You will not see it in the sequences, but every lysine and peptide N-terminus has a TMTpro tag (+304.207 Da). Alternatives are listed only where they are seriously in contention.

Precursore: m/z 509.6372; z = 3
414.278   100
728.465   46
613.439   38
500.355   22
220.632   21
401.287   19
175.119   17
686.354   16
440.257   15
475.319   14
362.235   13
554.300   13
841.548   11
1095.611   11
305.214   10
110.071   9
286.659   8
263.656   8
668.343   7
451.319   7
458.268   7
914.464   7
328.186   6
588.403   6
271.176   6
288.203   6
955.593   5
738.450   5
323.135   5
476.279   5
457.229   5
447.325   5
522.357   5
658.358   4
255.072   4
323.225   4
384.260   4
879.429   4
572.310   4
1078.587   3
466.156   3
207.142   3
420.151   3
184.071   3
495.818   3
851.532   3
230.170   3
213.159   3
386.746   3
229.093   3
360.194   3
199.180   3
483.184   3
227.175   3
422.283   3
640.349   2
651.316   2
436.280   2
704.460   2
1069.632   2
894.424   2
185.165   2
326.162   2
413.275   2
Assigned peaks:
| m/z | ion |
|---|---|
| 728.465 | y6 |
| 613.439 | y5 |
| 500.355 | y4 |
| 401.287 | y3 |
| 175.119 | y1 |
| 686.354 | b3 |
| 554.300 | b2-18 |
| 841.548 | y7 |
| 305.214 | tag ion |
| 110.071 | H immonium |
| 286.659 | b2^2 |
| 668.343 | b3-18 |
| 458.268 | b1 |
| 914.464 | b5 |
| 328.186 | DLV internal |
| 271.176 | y2-17 |
| 288.203 | y2 |
| 955.593 | y8 |
| 658.358 | a3 |
| 384.260 | y3-17 |
| 572.310 | b2 |
| 213.159 | LV internal |
| 229.093 | NN internal |
| 199.180 | II-28 internal |
| 227.175 | II internal |
| 1069.632 | y9 |
| 185.165 | LV-28 internal |
Shortlist: {"H[+15.9949]NNLDLVIIR": "90%"}
Mods: oxidation on H1
Calculated monoisotopic mass: 1525.8901 Da
Error: -0.2 ppm
Explained intensity: 49%
Backbone bonds with an ion: 9 of 9
Protein match: Isocitrate dehydrogenase [NAD] subunit, mitochondrial (Idh3b, Q91VA7)
Taxon: Mus musculus
Order not shown by the fragments: none

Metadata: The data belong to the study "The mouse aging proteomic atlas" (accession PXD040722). The sample was sourced from Mus musculus. Conditions of this sample: strain: C57BL/6J; genotype: wild type; mixed in run: ages 6, 15, 24 and 30 months. Digest: trypsin. Acquisition was done on Orbitrap Fusion Lumos.